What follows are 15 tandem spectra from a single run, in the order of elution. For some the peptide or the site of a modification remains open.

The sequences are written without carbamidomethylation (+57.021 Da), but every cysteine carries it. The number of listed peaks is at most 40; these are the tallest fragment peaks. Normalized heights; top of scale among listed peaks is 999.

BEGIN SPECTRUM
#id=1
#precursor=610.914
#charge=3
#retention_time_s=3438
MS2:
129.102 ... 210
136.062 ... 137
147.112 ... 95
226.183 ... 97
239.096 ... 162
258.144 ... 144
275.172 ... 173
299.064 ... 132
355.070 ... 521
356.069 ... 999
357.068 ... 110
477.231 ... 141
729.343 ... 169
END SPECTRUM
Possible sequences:
1) KVEENEVS(ph)DDESDQK (prob. 0.85)
Chemical formula: C69H112N19O37P
Monoisotopic mass: 1829.7204 Da
Peak annotations:
- y1 +K, 147.11
- y2 +Q, 275.17
- y4 +SD, 477.23
- b6, 729.34
- y1-H2O, 129.10
- y2-NH3, 258.14

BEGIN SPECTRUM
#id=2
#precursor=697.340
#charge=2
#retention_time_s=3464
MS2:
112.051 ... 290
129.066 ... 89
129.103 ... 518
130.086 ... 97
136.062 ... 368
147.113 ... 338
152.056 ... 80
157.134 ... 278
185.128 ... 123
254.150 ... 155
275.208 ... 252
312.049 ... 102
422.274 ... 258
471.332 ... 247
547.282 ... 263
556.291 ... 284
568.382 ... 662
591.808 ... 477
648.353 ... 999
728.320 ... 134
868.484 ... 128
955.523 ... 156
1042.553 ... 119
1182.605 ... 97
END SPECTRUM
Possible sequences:
1) IAS(ph)SSGNEPPVKK (prob. 0.98)
Chemical formula: C56H97N16O23P
Monoisotopic mass: 1392.6650 Da
Peak annotations:
- y1 +K, 147.11
- y2 +K, 275.21
- y4 +PV, 471.33
- y5 +P, 568.38
- y8 +GNE, 868.48
- y9 +S, 955.52
- y10 +S, 1042.55
- b2 +IA, 185.13
- y1-H2O, 129.10
- y1-NH3, 130.09
- y11-H3PO4²⁺, 556.29
- y12-H3PO4, 1182.61
- y12-H3PO4²⁺, 591.81
- b3-H3PO4, 254.15
- b8-H3PO4, 728.32
- a2, 157.13
- p-H3PO4²⁺, 648.35
- PPVK internal, 422.27

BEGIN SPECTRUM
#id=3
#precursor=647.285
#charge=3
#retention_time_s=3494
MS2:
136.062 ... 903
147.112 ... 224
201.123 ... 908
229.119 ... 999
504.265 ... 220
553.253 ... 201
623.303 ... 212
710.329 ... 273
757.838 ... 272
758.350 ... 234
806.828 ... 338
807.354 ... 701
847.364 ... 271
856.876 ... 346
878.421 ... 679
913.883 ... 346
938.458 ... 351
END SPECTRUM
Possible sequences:
1) IDVSSQQHS(ph)PASNSSSTK (prob. 0.75)
2) IDVSS(ph)QQHSPASNSSSTK (prob. 0.10)
3) IDVS(ph)SQQHSPASNSSSTK (prob. 0.05)
Same sequence; the site is what is uncertain.
Peak annotations (first sequence):
- y1 +K, 147.11
- y6, 623.30
- y7 +S, 710.33
- y9 +PA, 878.42
- y15²⁺, 806.83
- y17²⁺ +DV, 913.88
- b2 +ID, 229.12
- y15-H3PO4²⁺, 757.84
- y16-H2O²⁺, 847.36
- a2, 201.12

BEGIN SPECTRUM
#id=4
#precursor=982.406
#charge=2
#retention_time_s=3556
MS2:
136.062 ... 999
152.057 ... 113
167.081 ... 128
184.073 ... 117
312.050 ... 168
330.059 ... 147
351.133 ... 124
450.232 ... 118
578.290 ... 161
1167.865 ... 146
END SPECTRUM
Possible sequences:
1) QTVS(ph)PQM(ox)TSGSADGASSTR (prob. 0.25)
2) QTVSPQM(ox)TSGS(ph)ADGASSTR (prob. 0.10)
3) QTVSPQM(ox)TS(ph)GSADGASSTR (prob. 0.10)
4) QTVSPQM(ox)T(ph)SGSADGASSTR (prob. 0.05)
Same sequence; the site is what is uncertain.
Peak annotations (first sequence):
- y4, 450.23
- y6 +GA, 578.29

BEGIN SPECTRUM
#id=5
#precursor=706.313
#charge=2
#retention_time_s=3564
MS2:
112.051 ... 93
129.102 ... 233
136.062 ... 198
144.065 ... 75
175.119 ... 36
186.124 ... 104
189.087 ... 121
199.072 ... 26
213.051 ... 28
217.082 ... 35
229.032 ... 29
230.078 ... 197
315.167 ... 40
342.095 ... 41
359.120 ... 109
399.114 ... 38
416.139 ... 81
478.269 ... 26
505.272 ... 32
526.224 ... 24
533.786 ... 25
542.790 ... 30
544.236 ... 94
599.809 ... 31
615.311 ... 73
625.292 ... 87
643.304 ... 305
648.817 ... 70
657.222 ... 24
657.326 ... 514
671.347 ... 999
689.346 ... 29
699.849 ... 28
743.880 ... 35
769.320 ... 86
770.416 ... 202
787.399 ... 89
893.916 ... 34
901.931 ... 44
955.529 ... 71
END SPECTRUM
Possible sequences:
1) DNEGKVPS(ph)AATSR (prob. 0.90)
Chemical formula: C53H91N18O25P
Monoisotopic mass: 1410.6140 Da
Peak annotations:
- y1 +R, 175.12
- y5, 505.27
- y7 +PS(ph), 769.32
- b2 +DN, 230.08
- b3 +E, 359.12
- b4 +G, 416.14
- b5 +K, 544.24
- b6 +V, 643.30
- y7-H3PO4, 671.35
- y8-H3PO4, 770.42
- y10-H3PO4, 955.53
- y10-H3PO4²⁺, 478.27
- y11-H3PO4²⁺, 542.79
- y12-H3PO4²⁺, 599.81
- b2-NH3, 213.05
- b3-NH3, 342.10
- b4-NH3, 399.11
- b5-H2O, 526.22
- b6-H2O, 625.29
- a6, 615.31
- p-H3PO4²⁺, 657.33
- GK internal, 186.12
- TS internal, 189.09
- EGK internal, 315.17

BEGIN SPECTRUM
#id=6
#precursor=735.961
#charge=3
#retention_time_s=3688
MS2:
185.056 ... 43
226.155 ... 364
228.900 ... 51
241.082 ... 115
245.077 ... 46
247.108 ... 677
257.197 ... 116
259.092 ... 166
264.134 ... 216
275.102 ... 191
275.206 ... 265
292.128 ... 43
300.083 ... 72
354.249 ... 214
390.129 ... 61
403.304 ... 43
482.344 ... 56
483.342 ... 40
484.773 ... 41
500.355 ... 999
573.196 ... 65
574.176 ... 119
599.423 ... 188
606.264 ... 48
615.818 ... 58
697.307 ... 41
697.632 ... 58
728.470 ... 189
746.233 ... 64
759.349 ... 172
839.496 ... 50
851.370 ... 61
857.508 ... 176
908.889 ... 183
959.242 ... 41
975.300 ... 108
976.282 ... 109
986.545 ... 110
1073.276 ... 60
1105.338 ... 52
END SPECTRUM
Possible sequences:
1) QYDS(ph)DGDDDEEEEVPKKK (prob. 0.99)
Chemical formula: C87H133N22O43P
Monoisotopic mass: 2204.8634 Da
Peak annotations:
- y2 +KK, 275.21
- y3 +K, 403.30
- y4 +P, 500.36
- y5 +V, 599.42
- y6 +E, 728.47
- y7 +E, 857.51
- y8 +E, 986.55
- y10²⁺ +DE, 615.82
- y13²⁺ +GDD, 759.35
- b2 +QY, 292.13
- y2-H2O, 257.20
- y4-H2O, 482.34
- y7-H2O, 839.50
- y8-H2O²⁺, 484.77
- y15-H3PO4²⁺, 851.37
- y16-H3PO4²⁺, 908.89
- b2-NH3, 275.10
- b3-NH3, 390.13
- b8-NH3, 959.24
- b9-H2O, 1073.28
- a2, 264.13
- PK internal, 226.16
- EE-H2O internal, 241.08
- DE internal, 245.08
- EE internal, 259.09
- PKK internal, 354.25

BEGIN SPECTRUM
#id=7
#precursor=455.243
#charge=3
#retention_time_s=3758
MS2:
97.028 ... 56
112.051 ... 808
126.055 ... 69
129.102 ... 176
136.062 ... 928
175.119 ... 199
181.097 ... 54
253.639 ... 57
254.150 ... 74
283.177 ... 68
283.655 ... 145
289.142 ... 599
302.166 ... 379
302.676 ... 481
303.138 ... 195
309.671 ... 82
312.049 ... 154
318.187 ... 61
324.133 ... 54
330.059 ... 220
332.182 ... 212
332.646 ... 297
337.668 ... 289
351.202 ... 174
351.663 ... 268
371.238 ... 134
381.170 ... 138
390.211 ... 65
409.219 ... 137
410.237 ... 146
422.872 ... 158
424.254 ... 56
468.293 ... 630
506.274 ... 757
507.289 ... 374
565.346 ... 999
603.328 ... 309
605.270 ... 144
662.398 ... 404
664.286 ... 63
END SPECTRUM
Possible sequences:
1) TKT(ph)PPPPPPPVR (prob. 0.60)
2) T(ph)KTPPPPPPPVR (prob. 0.35)
Same sequence; the site is what is uncertain.
Peak annotations (first sequence):
- y1 +R, 175.12
- y3 +PV, 371.24
- y4 +P, 468.29
- y5 +P, 565.35
- y5²⁺, 283.18
- y6 +P, 662.40
- b5, 605.27
- b5²⁺, 303.14
- b6²⁺ +P, 351.66
- b4-H3PO4, 410.24
- b5-H3PO4, 507.29
- b5-H3PO4²⁺, 254.15
- b6-H3PO4²⁺, 302.68
- b7-H3PO4²⁺, 351.20

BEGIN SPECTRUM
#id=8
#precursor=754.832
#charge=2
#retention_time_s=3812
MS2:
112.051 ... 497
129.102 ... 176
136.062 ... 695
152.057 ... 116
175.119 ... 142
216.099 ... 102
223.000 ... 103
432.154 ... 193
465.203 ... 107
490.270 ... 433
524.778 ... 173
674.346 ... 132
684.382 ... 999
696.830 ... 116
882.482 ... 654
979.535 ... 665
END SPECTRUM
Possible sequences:
1) ASGM(ox)S(ph)PPTPAQNVR (prob. 0.90)
Chemical formula: C58H98N19O24PS
Monoisotopic mass: 1507.6490 Da
Peak annotations:
- y1 +R, 175.12
- y6, 684.38
- y8 +PT, 882.48
- y9 +P, 979.54
- y9²⁺, 490.27
- b3 +ASG, 216.10
- y10-H3PO4²⁺, 524.78
- b5-H3PO4, 432.15

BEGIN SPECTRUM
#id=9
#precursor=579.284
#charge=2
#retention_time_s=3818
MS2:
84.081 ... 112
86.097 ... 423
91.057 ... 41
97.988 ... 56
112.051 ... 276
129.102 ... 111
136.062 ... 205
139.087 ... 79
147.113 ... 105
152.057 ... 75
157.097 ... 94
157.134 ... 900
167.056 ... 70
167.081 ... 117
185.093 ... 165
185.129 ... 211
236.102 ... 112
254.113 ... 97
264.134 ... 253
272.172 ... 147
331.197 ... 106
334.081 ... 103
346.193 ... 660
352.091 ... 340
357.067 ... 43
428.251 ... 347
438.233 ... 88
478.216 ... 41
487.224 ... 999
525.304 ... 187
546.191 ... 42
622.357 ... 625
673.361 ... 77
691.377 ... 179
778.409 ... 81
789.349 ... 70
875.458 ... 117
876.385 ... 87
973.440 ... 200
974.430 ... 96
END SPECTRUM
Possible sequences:
1) ALPSS(ph)PPPPSK (prob. 0.99)
Chemical formula: C49H81N12O18P
Monoisotopic mass: 1156.5529 Da
Peak annotations:
- y1 +K, 147.11
- y3 +PS, 331.20
- y4 +P, 428.25
- y5 +P, 525.30
- y6 +P, 622.36
- y7 +S(ph), 789.35
- y8 +S, 876.39
- y9 +P, 973.44
- y9²⁺, 487.22
- b2 +AL, 185.13
- y1-H2O, 129.10
- y7-H3PO4, 691.38
- y7-H3PO4²⁺, 346.19
- y8-H3PO4, 778.41
- y9-H3PO4, 875.46
- y9-H2O²⁺, 478.22
- b5-H3PO4, 438.23
- a2, 157.13
- PS-CO internal, 157.10
- PS-H2O internal, 167.08
- PS internal, 185.09
- PSS(ph)-H2O internal, 334.08
- PSS(ph) internal, 352.09
- immonium K-NH3, 84.08
- immonium L/I, 86.10

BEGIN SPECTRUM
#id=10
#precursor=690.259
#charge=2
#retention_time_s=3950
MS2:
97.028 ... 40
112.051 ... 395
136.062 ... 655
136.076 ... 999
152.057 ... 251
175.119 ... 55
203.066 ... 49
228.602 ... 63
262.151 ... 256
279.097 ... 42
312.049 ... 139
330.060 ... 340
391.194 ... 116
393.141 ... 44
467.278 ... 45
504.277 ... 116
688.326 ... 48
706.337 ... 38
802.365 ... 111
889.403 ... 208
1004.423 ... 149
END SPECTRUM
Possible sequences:
1) GGYDSNS(ph)DLESR (prob. 0.85)
2) GGYDS(ph)NSDLESR (prob. 0.10)
Same sequence; the site is what is uncertain.
Chemical formula: C51H79N16O27P
Monoisotopic mass: 1378.5038 Da
Peak annotations (first sequence):
- y1 +R, 175.12
- y2 +S, 262.15
- y3 +E, 391.19
- y4 +L, 504.28
- b4, 393.14
- y6-H3PO4, 688.33
- y7-H3PO4, 802.37
- y8-H3PO4, 889.40
- y9-H3PO4, 1004.42
- DS internal, 203.07
- YD internal, 279.10
- immonium Y, 136.08

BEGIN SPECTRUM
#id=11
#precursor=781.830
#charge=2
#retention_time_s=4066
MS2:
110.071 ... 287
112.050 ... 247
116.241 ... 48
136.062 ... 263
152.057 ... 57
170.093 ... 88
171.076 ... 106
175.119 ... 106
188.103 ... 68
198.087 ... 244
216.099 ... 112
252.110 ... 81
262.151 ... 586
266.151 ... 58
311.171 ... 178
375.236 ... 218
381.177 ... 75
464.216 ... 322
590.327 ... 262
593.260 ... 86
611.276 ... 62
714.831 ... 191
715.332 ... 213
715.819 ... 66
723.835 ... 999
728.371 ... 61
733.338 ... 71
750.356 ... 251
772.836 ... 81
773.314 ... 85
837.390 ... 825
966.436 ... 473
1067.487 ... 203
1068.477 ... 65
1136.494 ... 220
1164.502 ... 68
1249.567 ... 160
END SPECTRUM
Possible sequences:
1) QSIS(ph)TESCSQISR (prob. 0.95)
Chemical formula: C57H100N19O28PS
Monoisotopic mass: 1561.6444 Da
Peak annotations:
- y1 +R, 175.12
- y2 +S, 262.15
- y3 +I, 375.24
- y5 +SQ, 590.33
- y6 +C, 750.36
- y7 +S, 837.39
- y8 +E, 966.44
- y9 +T, 1067.49
- b2 +QS, 216.10
- y6-NH3, 733.34
- y10-H3PO4, 1136.49
- y11-H3PO4, 1249.57
- b2-H2O, 198.09
- b3-H2O, 311.17
- b7-H3PO4, 715.33
- a2, 188.10
- p-H2O²⁺, 772.84
- p-NH3²⁺, 773.31

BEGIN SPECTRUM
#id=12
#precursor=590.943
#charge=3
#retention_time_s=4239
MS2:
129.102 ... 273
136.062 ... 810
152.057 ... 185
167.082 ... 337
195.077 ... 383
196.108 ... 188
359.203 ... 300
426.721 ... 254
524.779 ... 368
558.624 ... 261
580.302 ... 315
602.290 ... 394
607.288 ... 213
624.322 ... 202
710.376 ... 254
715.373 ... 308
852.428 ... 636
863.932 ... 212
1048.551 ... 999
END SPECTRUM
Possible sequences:
1) SS(ph)PTAAQPVHIQDSPR (prob. 0.70)
2) S(ph)SPTAAQPVHIQDSPR (prob. 0.20)
Same sequence; the site is what is uncertain.
Peak annotations (first sequence):
- y3 +SPR, 359.20
- y5 +QD, 602.29
- y6 +I, 715.37
- y7 +H, 852.43
- y7²⁺, 426.72
- y9 +PV, 1048.55
- y9²⁺, 524.78
- y11²⁺ +AQ, 624.32
- y13²⁺ +TA, 710.38
- y10-NH3²⁺, 580.30

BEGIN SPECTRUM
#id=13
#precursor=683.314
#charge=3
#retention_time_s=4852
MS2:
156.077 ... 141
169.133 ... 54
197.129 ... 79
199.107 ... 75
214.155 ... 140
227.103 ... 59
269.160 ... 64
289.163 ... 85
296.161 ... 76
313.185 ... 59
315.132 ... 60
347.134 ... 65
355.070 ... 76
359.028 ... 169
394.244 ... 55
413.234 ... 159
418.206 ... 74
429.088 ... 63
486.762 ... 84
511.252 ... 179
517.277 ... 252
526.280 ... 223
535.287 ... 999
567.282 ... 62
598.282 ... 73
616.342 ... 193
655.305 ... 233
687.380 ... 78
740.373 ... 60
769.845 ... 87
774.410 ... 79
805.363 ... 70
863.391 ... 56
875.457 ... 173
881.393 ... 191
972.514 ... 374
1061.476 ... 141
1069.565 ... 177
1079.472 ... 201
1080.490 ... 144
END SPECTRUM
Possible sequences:
1) SSAS(ph)PVSGPEPPTSAVVENR (prob. 0.55)
2) S(ph)SASPVSGPEPPTSAVVENR (prob. 0.25)
3) SS(ph)ASPVSGPEPPTSAVVENR (prob. 0.10)
Same sequence; the site is what is uncertain.
Peak annotations (first sequence):
- y2 +NR, 289.16
- y3 +E, 418.21
- y4 +V, 517.28
- y5 +V, 616.34
- y6 +A, 687.38
- y7 +S, 774.41
- y8 +T, 875.46
- y9 +P, 972.51
- y9²⁺, 486.76
- y10 +P, 1069.57
- y10²⁺, 535.29
- y10-H2O²⁺, 526.28
- b4-H3PO4, 315.13
- b6-H3PO4, 511.25
- b7-H3PO4, 598.28
- b8-H3PO4, 655.31
- b10-H3PO4, 881.39
- PV-CO internal, 169.13
- PV internal, 197.13
- PT internal, 199.11
- PE internal, 227.10
- PPT internal, 296.16
- PVSGPE internal, 567.28

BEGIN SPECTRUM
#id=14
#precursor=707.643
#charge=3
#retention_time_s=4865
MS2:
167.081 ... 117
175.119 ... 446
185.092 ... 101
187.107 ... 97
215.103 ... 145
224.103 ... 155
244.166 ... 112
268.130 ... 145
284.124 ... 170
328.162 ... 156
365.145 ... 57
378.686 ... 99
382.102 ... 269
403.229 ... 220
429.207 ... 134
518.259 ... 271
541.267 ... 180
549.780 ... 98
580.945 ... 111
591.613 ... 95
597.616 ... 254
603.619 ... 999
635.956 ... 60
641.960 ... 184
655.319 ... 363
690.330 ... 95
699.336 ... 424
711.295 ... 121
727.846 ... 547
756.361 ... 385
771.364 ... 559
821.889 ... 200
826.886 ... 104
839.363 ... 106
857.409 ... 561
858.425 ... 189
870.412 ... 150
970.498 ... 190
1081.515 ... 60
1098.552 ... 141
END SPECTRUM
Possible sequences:
1) VDS(ph)PTSGPSDQLTTHDLDR (prob. 0.99)
Chemical formula: C83H134N25O38P
Monoisotopic mass: 2119.9059 Da
Peak annotations:
- y1 +R, 175.12
- y3 +LD, 403.23
- y4 +D, 518.26
- y5 +H, 655.32
- y5²⁺, 328.16
- y6 +T, 756.36
- y6²⁺, 378.69
- y7 +T, 857.41
- y7²⁺, 429.21
- y8 +L, 970.50
- y9 +Q, 1098.55
- y9²⁺, 549.78
- y12²⁺ +PSD, 699.34
- y13²⁺ +G, 727.85
- y14²⁺ +S, 771.36
- y15²⁺ +T, 821.89
- y16²⁺ +P, 870.41
- b2 +VD, 215.10
- b3 +S(ph), 382.10
- y9-NH3, 1081.52
- y9-NH3²⁺, 541.27
- y12-H2O²⁺, 690.33
- b3-H3PO4, 284.12
- a2, 187.11
- PS-H2O internal, 167.08
- PS internal, 185.09

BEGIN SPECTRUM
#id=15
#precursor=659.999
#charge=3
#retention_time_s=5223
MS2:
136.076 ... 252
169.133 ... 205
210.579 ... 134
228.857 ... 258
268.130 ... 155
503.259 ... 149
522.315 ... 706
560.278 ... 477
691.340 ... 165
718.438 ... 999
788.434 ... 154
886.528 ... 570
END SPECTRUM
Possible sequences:
1) ASTSS(ph)PPVPSTPAPVPHIR (prob. 0.25)
2) ASTSSPPVPST(ph)PAPVPHIR (prob. 0.10)
3) ASTS(ph)SPPVPSTPAPVPHIR (prob. 0.05)
4) AS(ph)TSSPPVPSTPAPVPHIR (prob. 0.05)
Same sequence; the site is what is uncertain.
Peak annotations (first sequence):
- y4, 522.32
- y6 +PV, 718.44
- y8 +PA, 886.53

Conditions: This one is from Caenorhabditis elegans. Young adult worms sonicated in PTS buffer; biotinylated proteins enriched on streptavidin agarose; reduced, alkylated, trypsin digested, detergent removed, C18 desalted. Conditions of this sample: material: whole animals, neuronal proteins labelled by TurboID; genotype: pkc-1(nj3) loss of function; pan-neuronal TurboID; time: young adult; extract: streptavidin-enriched proteins, phosphopeptides. For digestion, trypsin was used. Mass spectrometer Q Exactive HF, fragmentation HCD.